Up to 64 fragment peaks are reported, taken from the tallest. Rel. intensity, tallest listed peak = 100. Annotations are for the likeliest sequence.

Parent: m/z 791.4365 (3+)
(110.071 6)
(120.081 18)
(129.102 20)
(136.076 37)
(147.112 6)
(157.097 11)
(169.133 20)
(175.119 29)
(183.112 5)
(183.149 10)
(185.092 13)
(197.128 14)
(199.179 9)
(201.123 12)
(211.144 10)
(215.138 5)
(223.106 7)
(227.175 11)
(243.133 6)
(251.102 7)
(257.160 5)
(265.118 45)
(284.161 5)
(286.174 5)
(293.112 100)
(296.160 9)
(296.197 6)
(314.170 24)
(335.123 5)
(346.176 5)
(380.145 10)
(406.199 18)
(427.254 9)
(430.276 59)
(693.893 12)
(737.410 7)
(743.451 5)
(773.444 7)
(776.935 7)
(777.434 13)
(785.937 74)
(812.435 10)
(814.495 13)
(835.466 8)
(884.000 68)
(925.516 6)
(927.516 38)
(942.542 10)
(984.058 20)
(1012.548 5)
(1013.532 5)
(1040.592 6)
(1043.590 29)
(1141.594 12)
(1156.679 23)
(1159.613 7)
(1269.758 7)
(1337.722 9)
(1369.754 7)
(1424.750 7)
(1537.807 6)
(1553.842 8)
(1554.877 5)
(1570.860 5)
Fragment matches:
mz,ion
120.081,imm(F)
129.102,int GV-28
136.076,imm(Y)
157.097,int GV
169.133,int PV-28
175.119,y1
183.112,int LS-18
183.149,int PL-28
185.092,int SP
197.128,int PV
199.179,int IL-28
201.123,int LS
211.144,int PL
215.138,int EI-28
227.175,int IL
243.133,int EI
257.160,y2-17
265.118,a2
284.161,int SPV
293.112,b2
406.199,b3
430.276,y4
693.893,y13(2+)
737.410,y14(2+)
776.935,y15-18(2+)
777.434,y15-17(2+)
785.937,y15(2+)
812.435,y8-17
835.466,y16(2+)
884.000,y17(2+)
925.516,y9-17
927.516,y18(2+)
942.542,y9
984.058,y19(2+)
1012.548,y10-17
1040.592,y20(2+)
1159.613,y11-17
1369.754,y13-17
1553.842,y15-17
1570.860,y15
Peptide matches:
1) YEILSPVPSPLFSIGRADGVVR 0.99
Monoisotopic mass: 2371.2900 Da; Backbone bonds with an ion: 11 of 21; Order not shown by the fragments: Y1-E2, P10-S13, I14-D18, G19-V21

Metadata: Experimental condition: run type: standard. Fragmentation type: HCD. Material: synthetic peptides.